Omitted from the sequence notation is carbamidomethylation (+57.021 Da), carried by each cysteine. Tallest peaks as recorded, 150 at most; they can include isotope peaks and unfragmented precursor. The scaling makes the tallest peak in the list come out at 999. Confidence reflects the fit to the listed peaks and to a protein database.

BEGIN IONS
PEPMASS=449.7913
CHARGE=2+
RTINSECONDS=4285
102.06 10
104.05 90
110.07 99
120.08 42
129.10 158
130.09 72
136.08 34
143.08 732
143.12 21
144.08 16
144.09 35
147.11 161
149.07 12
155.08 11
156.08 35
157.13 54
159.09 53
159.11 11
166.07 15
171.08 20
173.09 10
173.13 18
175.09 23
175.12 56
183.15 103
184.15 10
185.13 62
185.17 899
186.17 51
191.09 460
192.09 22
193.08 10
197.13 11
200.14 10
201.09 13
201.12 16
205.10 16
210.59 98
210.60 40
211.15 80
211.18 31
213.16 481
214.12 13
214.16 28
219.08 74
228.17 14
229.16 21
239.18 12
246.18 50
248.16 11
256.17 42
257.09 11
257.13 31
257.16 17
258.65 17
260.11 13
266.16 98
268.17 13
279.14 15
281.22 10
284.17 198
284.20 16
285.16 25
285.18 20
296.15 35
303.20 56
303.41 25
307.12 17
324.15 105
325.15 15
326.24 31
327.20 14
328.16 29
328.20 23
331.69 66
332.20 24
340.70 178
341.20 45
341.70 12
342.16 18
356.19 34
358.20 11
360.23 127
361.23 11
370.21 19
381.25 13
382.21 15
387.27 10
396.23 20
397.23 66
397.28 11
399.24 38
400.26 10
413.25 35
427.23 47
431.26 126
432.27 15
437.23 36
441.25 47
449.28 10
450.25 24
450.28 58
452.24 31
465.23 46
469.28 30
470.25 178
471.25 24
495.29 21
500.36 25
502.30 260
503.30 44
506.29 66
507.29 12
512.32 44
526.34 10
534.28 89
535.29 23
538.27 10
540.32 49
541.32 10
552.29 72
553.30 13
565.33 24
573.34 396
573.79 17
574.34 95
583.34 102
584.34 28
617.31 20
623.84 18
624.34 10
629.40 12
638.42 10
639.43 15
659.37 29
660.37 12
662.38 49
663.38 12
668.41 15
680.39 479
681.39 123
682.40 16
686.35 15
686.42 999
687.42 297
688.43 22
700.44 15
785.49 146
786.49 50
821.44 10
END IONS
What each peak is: y1 147.11, y2 246.18, y3 303.20, y4 360.23, y5 431.26, y6 502.30, y7 573.34, y8 686.42, y9 785.49, b2 213.16, b3 326.24, b4 397.28, y1-H2O 129.10, y1-NH3 130.09, y2-H2O 228.17, y2-NH3 229.16, a2 185.17, int AA 143.08, int LA-CO 157.13, int LA 185.13, int AAA 214.12, int LAA 256.17, int AAGG 257.13, int VLA 284.20, int AGGV 285.16, int LAAA 327.20, int AA M+1 144.09, a2 M+1 186.17, b2 M+1 214.16, y4 M+1 361.23, y5 M+1 432.27, y6 M+1 503.30, y7 M+1 574.34, y8 M+1 687.42, y8 M+2 688.43, y9 M+1 786.49
Leading candidate: IVLAAAGGVK
Match probability: 99%
Formula: C41H75N11O11
Monoisotopic mass: 897.5648 Da
Bond coverage: 9 of 9
Protein match: Mitochondrial-processing peptidase subunit beta (UQCR-C1, Q9VFF0)
Organism: Drosophila melanogaster
Neutral mass: 897.568 Da

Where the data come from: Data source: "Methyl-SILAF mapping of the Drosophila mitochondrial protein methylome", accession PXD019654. The sample derives from Drosophila melanogaster. The digestion used trypsin. Fragmentation used: HCD.